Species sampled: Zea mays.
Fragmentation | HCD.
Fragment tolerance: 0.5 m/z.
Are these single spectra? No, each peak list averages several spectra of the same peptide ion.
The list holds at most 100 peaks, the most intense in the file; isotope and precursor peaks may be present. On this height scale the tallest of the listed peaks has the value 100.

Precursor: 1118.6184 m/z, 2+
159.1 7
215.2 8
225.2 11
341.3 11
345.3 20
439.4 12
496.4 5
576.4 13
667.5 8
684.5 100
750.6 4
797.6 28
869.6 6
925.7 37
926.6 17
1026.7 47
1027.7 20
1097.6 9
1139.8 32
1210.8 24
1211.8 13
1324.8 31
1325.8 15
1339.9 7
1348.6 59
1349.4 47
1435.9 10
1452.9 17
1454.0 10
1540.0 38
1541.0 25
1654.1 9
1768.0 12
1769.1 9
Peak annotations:
- 345.3: y3+ +LGR
- 684.5: y6+ +PLE
- 797.6: y7+ +L
- 925.7: y9+ +GA
- 1026.7: y10+ +T
- 1139.8: y11+ +L
- 1210.8: y12+ +A
- 1324.8: y13+ +N
- 1452.9: y14+ +Q
- 1540.0: y15+ +S
- 1768.0: y17+ +DL
- 1097.6: b10+
- 215.2: y2-NH3+
- 667.5: y6-NH3+
- 1435.9: y14-NH3+
- 225.2: b2-NH3+
- 926.6: y9+ isotope
- 1027.7: y10+ isotope
- 1211.8: y12+ isotope
- 1325.8: y13+ isotope
- 1454.0: y14+ isotope
- 1541.0: y15+ isotope
- 1769.1: y17+ isotope
Peptide: LQNLDLSQNALTGALPLELGR (0.99)
Chemical formula: C97H166N28O32 | Theoretical neutral mass: 2235.2223 Da | Matched intensity: 75% | Bonds covered: 11 of 20 | Order not shown by the fragments: L1-L4, D5-L6, G13-A14, P16-E18, L19-R21